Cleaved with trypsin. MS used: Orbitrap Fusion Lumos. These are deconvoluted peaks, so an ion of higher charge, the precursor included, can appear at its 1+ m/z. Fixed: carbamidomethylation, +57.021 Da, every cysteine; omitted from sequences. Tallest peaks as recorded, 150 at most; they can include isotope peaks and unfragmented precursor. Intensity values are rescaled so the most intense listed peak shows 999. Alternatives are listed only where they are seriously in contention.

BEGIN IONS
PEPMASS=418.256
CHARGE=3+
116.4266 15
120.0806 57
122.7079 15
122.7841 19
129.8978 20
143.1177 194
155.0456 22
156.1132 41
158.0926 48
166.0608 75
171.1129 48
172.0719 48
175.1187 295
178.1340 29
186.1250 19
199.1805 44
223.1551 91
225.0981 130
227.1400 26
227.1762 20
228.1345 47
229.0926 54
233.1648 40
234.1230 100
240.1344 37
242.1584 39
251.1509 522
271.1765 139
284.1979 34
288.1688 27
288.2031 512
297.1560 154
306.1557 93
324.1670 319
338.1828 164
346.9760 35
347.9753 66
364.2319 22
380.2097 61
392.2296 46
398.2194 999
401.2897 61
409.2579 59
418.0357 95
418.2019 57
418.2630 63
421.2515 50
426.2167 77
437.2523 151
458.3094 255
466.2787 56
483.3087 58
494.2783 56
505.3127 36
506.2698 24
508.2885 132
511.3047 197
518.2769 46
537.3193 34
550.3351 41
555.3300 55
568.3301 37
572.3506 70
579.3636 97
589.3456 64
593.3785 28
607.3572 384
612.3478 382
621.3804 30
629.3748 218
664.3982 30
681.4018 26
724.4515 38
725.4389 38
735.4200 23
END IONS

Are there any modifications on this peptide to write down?
No modifications to list.

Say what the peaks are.
175.1187 y1 +R | 288.2031 y2 +L | 401.2897 y3 +I | 458.3094 y4 +G | 572.3506 y5 +N | 629.3748 y6 +G | 251.1509 b2 +LH | 398.2194 b3 +F | 511.3047 b4 +I | 681.4018 b6 +IG | 158.0926 y1-NH3 | 271.1765 y2-NH3 | 555.3300 y5-NH3 | 612.3478 y6-NH3 | 725.4389 y7-NH3 | 380.2097 b3-H2O | 223.1551 a2 | 483.3087 a4 | 143.1177 internal IG-CO | 171.1129 internal IG | 172.0719 internal GN | 199.1805 internal II-CO | 227.1762 internal II | 229.0926 internal GNG | 284.1979 internal IIG | 120.0806 immonium F

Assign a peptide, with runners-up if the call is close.
LHFIIGNGILR, probability 99%